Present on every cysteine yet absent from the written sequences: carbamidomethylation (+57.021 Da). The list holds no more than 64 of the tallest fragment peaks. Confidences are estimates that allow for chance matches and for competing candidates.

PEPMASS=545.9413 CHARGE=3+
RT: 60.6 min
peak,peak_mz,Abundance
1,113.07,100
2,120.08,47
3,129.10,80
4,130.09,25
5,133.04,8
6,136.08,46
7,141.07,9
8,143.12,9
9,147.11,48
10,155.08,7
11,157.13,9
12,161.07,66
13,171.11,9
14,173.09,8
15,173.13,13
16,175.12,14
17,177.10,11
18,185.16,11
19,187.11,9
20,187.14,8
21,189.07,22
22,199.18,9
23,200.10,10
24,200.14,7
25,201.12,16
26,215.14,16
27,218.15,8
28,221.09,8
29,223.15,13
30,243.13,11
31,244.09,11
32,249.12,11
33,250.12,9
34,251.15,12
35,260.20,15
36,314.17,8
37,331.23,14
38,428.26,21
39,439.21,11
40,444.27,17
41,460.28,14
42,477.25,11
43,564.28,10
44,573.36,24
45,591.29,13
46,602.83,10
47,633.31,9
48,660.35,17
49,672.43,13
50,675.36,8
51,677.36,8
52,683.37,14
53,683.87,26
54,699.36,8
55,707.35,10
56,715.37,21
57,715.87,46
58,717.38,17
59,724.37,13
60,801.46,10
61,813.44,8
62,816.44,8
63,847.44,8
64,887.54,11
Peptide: GMQDKQM(ox)EVLEAIK
P(correct): 99%
Chemical formula: C68H118N18O24S2 | Error: +0.8 ppm | Matched intensity: 40% | Bond coverage: 10 of 13
Fragment assignments:
y1-H2O	129.10
y1-NH3	130.09
y1	147.11
a2	161.07
b2	189.07
y2	260.20
int(LEA)	314.17
y3	331.23
y4	460.28
y5	573.36
y10++	602.83
y11++	660.35
y6	672.43
y12-H2O++	715.37
y12-NH3++	715.87
y12++	724.37
y7	801.46

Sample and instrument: The digestion used trypsin.